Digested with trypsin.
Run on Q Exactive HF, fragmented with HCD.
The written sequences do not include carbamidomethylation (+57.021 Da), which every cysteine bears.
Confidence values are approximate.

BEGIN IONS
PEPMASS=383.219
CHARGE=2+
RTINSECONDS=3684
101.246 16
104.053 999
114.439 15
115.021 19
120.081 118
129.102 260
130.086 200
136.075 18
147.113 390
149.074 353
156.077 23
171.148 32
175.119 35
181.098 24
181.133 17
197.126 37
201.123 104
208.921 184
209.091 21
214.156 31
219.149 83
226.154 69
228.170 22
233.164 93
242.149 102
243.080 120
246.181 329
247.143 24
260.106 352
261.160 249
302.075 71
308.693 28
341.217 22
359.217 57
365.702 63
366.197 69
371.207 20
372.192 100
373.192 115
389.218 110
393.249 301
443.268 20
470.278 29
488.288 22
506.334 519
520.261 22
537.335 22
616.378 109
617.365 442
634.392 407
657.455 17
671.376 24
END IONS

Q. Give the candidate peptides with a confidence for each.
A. AGMLFVK (0.99)

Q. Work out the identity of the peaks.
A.
m/z 104.053: imm(M)
m/z 120.081: imm(F)
m/z 129.102: y1-H2O
m/z 130.086: y1-NH3
m/z 147.113: y1
m/z 219.149: int. FV-CO
m/z 228.170: y2-H2O
m/z 233.164: int. LF-CO
m/z 246.181: y2
m/z 247.143: int. FV
m/z 260.106: b3
m/z 261.160: int. LF
m/z 373.192: b4
m/z 393.249: y3
m/z 506.334: y4
m/z 520.261: b5

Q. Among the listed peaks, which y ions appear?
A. y1, y2, y3 and y4.